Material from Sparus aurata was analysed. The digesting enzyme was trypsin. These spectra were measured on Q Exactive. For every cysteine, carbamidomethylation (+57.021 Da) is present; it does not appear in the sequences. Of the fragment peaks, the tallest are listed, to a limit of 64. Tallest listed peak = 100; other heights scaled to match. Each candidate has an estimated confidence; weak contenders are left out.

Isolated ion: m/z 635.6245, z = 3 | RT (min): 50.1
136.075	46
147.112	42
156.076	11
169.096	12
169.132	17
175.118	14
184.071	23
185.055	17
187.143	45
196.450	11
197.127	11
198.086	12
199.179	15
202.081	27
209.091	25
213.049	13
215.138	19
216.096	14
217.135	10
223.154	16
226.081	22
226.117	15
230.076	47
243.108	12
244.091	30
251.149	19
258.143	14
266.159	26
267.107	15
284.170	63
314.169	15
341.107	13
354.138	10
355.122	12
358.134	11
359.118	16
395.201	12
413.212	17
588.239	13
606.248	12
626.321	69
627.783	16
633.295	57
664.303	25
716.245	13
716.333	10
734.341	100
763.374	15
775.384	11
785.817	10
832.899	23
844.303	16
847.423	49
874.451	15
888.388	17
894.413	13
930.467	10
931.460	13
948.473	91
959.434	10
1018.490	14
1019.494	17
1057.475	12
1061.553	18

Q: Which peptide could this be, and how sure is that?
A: NDENQDQITITGYEHK
P(correct): 99%
Other contenders: none in contention

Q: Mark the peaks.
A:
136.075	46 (immonium Y)
147.112	42 (y1)
156.076	11 (?)
169.096	12 (?)
169.132	17 (?)
175.118	14 (?)
184.071	23 (?)
185.055	17 (?)
187.143	45 (internal IT-28)
196.450	11 (?)
197.127	11 (internal IT-18)
198.086	12 (?)
199.179	15 (?)
202.081	27 (a2)
209.091	25 (?)
213.049	13 (b2-17)
215.138	19 (internal IT)
216.096	14 (internal EN-28)
217.135	10 (?)
223.154	16 (?)
226.081	22 (internal EN-18)
226.117	15 (?)
230.076	47 (b2)
243.108	12 (internal NQ)
244.091	30 (internal EN)
251.149	19 (?)
258.143	14 (?)
266.159	26 (y2-18)
267.107	15 (internal EH)
284.170	63 (y2)
314.169	15 (?)
341.107	13 (b3-18)
354.138	10 (?)
355.122	12 (?)
358.134	11 (internal NQD)
359.118	16 (b3)
395.201	12 (y3-18)
413.212	17 (y3)
588.239	13 (?)
606.248	12 (?)
626.321	69 (?)
627.783	16 (?)
633.295	57 (y5)
664.303	25 (?)
716.245	13 (b6)
716.333	10 (y6-18)
734.341	100 (y6)
763.374	15 (?)
775.384	11 (?)
785.817	10 (?)
832.899	23 (?)
844.303	16 (b7)
847.423	49 (y7)
874.451	15 (?)
888.388	17 (?)
894.413	13 (?)
930.467	10 (y8-18)
931.460	13 (?)
948.473	91 (y8)
959.434	10 (?)
1018.490	14 (?)
1019.494	17 (?)
1057.475	12 (?)
1061.553	18 (y9)

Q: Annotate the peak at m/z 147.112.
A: Ion y1 is the peak at m/z 147.112: the last residue (K), charge 1+.